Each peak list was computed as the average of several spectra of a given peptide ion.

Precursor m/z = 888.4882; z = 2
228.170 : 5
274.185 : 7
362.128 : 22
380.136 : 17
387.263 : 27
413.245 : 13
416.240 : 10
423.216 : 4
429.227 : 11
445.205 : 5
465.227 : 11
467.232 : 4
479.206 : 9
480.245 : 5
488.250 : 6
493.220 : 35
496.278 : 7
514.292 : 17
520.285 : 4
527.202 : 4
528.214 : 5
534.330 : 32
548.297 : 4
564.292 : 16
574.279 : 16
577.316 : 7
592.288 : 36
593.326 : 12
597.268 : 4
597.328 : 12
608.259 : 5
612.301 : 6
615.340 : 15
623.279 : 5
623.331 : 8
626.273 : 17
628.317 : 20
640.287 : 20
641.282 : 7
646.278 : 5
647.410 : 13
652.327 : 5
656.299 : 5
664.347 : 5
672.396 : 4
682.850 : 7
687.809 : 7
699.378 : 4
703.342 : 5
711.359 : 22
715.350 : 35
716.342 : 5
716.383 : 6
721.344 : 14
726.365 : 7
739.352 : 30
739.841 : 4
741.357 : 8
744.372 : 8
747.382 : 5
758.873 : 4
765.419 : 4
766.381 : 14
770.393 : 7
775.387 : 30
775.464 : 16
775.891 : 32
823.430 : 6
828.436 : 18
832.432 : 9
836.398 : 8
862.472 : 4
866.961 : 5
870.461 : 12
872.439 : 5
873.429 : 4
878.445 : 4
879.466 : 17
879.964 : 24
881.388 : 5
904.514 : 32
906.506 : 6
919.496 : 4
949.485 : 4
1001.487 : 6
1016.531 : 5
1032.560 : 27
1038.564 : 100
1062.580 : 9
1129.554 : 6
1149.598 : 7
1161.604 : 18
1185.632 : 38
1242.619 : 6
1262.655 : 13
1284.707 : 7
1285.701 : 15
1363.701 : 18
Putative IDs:
1. LLWTTEQEQLFIVR (confidence 99%)
Elemental formula: C83H130N20O23; Calculated mass: 1774.9618 Da; Bond coverage: 11 of 13; Residues the ladder does not order: V13-R14
Interpreted peaks: 274.185 = y2 | 387.263 = y3 | 413.245 = b3 | 496.278 = b4-H2O | 514.292 = b4 | 534.330 = y4 | 597.328 = b5-H2O | 615.340 = b5 | 623.331 = y10-NH3++ | 647.410 = y5 | 716.383 = a6 | 726.365 = b6-H2O | 744.372 = b6 | 766.381 = y12-H2O++ | 775.387 = y12++ | 775.464 = y6 | 775.891 = y12++ iso1 | 823.430 = y13-NH3++ | 872.439 = b7 | 873.429 = b7 iso1 | 879.466 = precursor-H2O++ | 879.964 = precursor-NH3++ | 904.514 = y7 | 1001.487 = b8 | 1032.560 = y8 | 1129.554 = b9 | 1161.604 = y9 | 1242.619 = b10 | 1262.655 = y10 | 1363.701 = y11

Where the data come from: Derived from Zea mays. Fragmented by CID.